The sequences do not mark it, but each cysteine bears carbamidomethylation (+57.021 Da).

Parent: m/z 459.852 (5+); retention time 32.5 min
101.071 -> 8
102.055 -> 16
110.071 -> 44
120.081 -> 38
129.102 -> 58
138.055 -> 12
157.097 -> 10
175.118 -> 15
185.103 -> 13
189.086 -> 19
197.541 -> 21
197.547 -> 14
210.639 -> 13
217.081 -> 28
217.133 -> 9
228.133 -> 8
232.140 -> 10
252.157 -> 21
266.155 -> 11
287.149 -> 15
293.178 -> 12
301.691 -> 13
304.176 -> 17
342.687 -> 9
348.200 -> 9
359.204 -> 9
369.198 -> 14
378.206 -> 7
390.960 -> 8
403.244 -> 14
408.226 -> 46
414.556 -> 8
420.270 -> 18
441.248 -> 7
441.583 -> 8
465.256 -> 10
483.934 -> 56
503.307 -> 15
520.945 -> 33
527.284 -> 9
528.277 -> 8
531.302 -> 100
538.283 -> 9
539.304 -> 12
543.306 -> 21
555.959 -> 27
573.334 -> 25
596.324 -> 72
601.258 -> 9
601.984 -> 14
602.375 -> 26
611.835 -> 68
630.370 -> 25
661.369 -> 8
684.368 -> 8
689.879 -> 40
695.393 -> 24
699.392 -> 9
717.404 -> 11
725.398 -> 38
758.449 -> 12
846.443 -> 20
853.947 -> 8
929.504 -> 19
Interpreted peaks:
531.302	b4
596.324	y6
611.835	y11^2
129.102	int(GV-CO)
483.934	y14^3
408.226	y11^3
110.071	imm(H)
689.879	y13^2
725.398	y14^2
120.081	imm(F)
217.081	int(SE)
555.959	y16^3
602.375	a5
630.370	b5
695.393	y7
543.306	y10^2
846.443	b7
189.086	int(SE-CO)
929.504	y9
304.176	b2
102.055	imm(E)
503.307	a4
287.149	b2-NH3
175.118	y1
369.198	y3
403.244	b3
185.103	y3^2
539.304	y5
266.155	b4^2
717.404	b6
232.140	y2
157.097	int(GV)
465.256	y9^2
359.204	b6^2
699.392	b6-H2O
348.200	y7^2
661.369	y12^2
101.071	imm(Q)
441.583	y12^3+i
528.277	int(HRPH)
228.133	int(VQ)
441.248	y12^3
Candidates:
1. FRVQVSEAGVHRPHVGGIHGR (0.99)
Modifications: none; Chemical formula: C100H159N37O26; Theoretical neutral mass: 2294.2257 Da; Bonds covered: 17 of 20; From protein: E3 ubiquitin-protein ligase UHRF2 (UHRF2, Q96PU4); Measured neutral mass: 2294.224 Da; Residues whose order the peaks leave open: F1-R2, P13-H14, G17-I18

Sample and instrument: This sample is of Homo sapiens origin. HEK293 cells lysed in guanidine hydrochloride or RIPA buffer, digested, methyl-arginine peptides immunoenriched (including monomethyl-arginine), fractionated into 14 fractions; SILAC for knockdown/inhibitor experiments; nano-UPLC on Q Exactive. Sample conditions: strain: HEK293; material: cells; method: SILAC labelling; fraction: 14. The peptides result from digestion with trypsin. Precursor fragmentation: HCD.